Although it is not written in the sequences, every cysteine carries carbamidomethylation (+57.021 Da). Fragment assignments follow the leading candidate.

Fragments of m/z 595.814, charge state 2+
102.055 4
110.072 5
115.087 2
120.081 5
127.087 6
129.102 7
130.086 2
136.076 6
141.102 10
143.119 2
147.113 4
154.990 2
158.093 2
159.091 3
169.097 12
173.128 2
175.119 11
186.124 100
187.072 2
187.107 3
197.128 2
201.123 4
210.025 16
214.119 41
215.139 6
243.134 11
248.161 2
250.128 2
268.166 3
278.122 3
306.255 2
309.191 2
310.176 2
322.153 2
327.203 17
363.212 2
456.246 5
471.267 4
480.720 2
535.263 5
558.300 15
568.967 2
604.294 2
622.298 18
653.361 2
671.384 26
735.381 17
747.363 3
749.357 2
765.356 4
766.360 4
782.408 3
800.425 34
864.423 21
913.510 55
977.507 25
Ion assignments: 175.12 [y1 +R] | 322.15 [y2 +M(ox)] | 535.26 [y4 +NV] | 622.30 [y5 +S] | 735.38 [y6 +L] | 864.42 [y7 +E] | 977.51 [y8 +L] | 214.12 [b2 +NV] | 327.20 [b3 +L] | 456.25 [b4 +E] | 158.09 [y1-NH3] | 471.27 [y4-CH4SO] | 558.30 [y5-CH4SO] | 671.38 [y6-CH4SO] | 800.43 [y7-CH4SO] | 913.51 [y8-CH4SO] | 309.19 [b3-H2O] | 310.18 [b3-NH3] | 186.12 [a2] | 173.13 [internal LS-CO] | 201.12 [internal LS] | 215.14 [internal LE-CO] | 243.13 [internal LE] | 102.06 [immonium E]
Suggested sequence: NVLELSNVM(ox)R
Conf.: high, 99%
Mods: oxidation on M9; Theoretical neutral mass: 1189.6125 Da; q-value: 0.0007; Order taken from the database: N1-V2, N7-V8

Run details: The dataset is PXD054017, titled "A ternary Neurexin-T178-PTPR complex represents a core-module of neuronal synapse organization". Organisms in this study: Mus musculus and Rattus norvegicus. Recorded for this sample: genotype: T178B knockdown (shRNA); treatment: affinity purification with anti-PTPRS; method: Q Exactive HF-X, HCD top25. Protein digestion was performed with trypsin.